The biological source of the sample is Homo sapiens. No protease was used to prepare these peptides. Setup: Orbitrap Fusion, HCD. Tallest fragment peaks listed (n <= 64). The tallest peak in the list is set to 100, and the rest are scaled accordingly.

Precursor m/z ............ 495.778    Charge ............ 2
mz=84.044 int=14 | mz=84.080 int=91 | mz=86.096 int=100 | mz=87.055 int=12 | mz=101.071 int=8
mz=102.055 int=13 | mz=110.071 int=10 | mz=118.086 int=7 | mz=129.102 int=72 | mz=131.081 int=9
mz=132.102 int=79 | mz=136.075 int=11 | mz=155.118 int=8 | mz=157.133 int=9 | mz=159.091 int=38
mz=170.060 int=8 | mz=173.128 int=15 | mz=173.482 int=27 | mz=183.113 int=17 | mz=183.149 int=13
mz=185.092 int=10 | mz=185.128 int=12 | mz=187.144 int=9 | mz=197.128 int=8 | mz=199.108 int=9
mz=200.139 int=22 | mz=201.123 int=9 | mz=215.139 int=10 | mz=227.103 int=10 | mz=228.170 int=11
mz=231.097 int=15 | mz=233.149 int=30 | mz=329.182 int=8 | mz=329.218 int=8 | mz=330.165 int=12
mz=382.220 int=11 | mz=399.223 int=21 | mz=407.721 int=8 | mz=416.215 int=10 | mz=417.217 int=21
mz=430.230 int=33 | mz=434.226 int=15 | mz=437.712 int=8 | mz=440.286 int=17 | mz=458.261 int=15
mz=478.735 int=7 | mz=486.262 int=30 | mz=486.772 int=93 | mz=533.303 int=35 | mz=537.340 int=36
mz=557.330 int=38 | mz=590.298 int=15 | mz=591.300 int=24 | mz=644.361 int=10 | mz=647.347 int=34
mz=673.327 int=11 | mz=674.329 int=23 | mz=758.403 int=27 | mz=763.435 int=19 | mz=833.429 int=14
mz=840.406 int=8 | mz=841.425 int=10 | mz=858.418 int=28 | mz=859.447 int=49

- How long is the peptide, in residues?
  It has 9 residues.

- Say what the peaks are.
    132.102 y1
  233.149 y2
  434.226 y4
  228.170 b2
  329.218 b3
  458.261 b4
  557.330 b5
  644.361 b6
  758.403 b7
  859.447 b8
  430.230 b8^2+
  215.139 y2-18
  329.182 y3-18
  330.165 y3-17
  416.215 y4-18
  486.772 prec-18^2+
  173.128 internal-VT-28
  183.113 internal-VT-18
  201.123 internal-VT
  231.097 internal-TE
  84.044 imm(E-18)
  84.080 imm(K-17)
  86.096 imm(L/I)
  87.055 imm(N)
  102.055 imm(E)

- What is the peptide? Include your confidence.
  KVTEVSNTL (99%)

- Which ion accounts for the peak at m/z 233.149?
  The peak at m/z 233.149 comes from y2, that is, the last 2 residues (TL), charge 1+.

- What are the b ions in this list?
  b2, b3, b4, b5, b6, b7 and b8.

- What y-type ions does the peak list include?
  y1, y2 and y4.